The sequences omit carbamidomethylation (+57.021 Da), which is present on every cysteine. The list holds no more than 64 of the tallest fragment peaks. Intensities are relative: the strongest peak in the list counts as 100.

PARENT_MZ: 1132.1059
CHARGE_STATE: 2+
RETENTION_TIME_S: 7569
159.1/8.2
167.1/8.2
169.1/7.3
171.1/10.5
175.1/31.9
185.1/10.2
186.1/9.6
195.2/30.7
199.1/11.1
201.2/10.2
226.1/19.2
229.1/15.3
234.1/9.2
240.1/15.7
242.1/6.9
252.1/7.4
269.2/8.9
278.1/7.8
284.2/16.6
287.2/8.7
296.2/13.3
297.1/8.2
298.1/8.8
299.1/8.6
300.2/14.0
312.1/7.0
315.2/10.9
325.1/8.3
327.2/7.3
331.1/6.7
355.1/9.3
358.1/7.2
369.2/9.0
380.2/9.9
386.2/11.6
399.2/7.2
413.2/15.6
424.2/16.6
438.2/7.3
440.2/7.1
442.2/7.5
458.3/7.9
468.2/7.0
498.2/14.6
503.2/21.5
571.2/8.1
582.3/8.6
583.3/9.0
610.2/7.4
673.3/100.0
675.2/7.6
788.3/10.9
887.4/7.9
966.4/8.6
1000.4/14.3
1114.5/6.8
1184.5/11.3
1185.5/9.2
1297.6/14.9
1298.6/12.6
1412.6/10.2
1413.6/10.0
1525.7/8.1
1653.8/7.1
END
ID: HGTQGEKLDLALLVDGLQAER
Probability correct: 99%
Lower-ranked matches: nothing close
Molecular formula: C97H163N29O33 | Calculated monoisotopic mass: 2262.1968 Da | Precursor mass error: +0.2 ppm | Share of listed intensity explained: 50% | Cleavages seen: 14 of 20 | Protein match: Sulfate adenylyltransferase subunit 1 (cysN, Q8X7X7) | Location: 69-89 | Observed mass: 2262.197 Da
Interpreted peaks:
ion	m/z
a2	167.1
y1	175.1
b2	195.2
b3-H2O	278.1
y2-NH3	287.2
b3	296.2
y3-NH3	358.1
b4	424.2
y4	503.2
a6	582.3
b6	610.2
y6	673.3
y7	788.3
y8	887.4
b9	966.4
y9	1000.4
y11	1184.5
y11 13C	1185.5
y12	1297.6
y12 13C	1298.6
y13	1412.6
y13 13C	1413.6
y14	1525.7
y15	1653.8

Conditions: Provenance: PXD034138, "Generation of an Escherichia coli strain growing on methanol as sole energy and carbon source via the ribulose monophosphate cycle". Biological source: Escherichia coli. Sample details: material: cells. Proteins were digested with trypsin. The instrument in this experiment was Orbitrap Fusion Lumos. Fragments were measured at unit resolution, so match them within 0.5 m/z.